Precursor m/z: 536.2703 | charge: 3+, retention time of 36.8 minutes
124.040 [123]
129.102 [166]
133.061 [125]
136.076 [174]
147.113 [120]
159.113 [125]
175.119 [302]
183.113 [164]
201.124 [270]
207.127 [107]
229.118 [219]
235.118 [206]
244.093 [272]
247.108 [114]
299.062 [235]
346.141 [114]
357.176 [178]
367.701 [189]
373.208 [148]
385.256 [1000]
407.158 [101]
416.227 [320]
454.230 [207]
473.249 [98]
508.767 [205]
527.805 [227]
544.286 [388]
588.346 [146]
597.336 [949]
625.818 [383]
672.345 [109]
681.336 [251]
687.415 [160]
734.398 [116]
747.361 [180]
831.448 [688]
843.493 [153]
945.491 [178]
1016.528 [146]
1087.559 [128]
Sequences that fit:
1) IDQYAANPHPDPIR	near certain
Modifications: none; Formula: C71H107N21O22; Mass error: -0.5 ppm; Matched intensity: 73%; Neutral mass: 1605.789 Da
Explained peaks:
- 175.12: y1 +R
- 385.26: y3 +PI
- 597.34: y5 +PD
- 734.40: y6 +H
- 367.70: y6++
- 831.45: y7 +P
- 416.23: y7++
- 945.49: y8 +N
- 473.25: y8++
- 1016.53: y9 +A
- 508.77: y9++
- 1087.56: y10 +A
- 544.29: y10++
- 625.82: y11++ +Y
- 747.36: y13++ +DQ
- 229.12: b2 +ID
- 357.18: b3 +Q
- 681.34: y12-NH3++
- 201.12: a2
- 235.12: internal-PH
- 244.09: internal-DQ
- 407.16: internal-DQY
- 136.08: immonium Y

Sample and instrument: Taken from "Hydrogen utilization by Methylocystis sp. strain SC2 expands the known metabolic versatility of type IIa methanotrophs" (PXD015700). Source organism: Methylocystis hydrogenophila. Sample details: strain: SC2; material: cells. The proteins were cleaved with trypsin. The experiment used Q Exactive as its mass spectrometer.